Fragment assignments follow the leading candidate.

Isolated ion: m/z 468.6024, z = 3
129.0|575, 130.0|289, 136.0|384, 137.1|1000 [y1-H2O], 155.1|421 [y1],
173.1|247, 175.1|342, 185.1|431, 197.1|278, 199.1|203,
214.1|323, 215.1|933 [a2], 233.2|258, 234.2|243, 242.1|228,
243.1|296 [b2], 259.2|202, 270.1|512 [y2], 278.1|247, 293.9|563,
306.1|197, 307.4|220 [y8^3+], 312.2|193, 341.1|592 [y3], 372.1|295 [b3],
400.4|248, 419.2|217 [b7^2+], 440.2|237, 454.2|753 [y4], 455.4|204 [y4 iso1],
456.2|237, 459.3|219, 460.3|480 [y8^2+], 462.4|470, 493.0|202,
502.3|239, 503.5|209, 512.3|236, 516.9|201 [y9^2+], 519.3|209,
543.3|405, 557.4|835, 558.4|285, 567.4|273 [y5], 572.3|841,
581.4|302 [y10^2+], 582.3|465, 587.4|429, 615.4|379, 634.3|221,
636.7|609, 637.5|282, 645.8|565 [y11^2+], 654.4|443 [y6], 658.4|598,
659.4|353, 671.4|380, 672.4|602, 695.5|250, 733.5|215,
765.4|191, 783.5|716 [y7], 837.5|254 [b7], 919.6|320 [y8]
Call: LEELK(+8.01)ESILADK(+8.01), probability 99%
Formula: C49[13C]12H106N10[15N]4O22
Calculated mass: 1402.7890 Da
Explained intensity: 37%
Backbone bonds with an ion: 11 of 11
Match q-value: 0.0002
Organism: Homo sapiens
Observed mass: 1402.785 Da

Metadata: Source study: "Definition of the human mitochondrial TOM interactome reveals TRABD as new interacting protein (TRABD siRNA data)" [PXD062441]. The sample was prepared from Homo sapiens. Experimental condition: strain: HEK293 Flp-In T-REx; material: whole cell lysate; medium: SILAC DMEM high glucose with 10% dialyzed FBS; time: 72 h after siRNA transfection; silac mix: TRABD siRNA versus non-targeting siRNA. The sample was digested using trypsin. Fragmentation: HCD; instrument: Orbitrap Ascend. Low-resolution MS/MS; allow 0.5 m/z on fragment masses.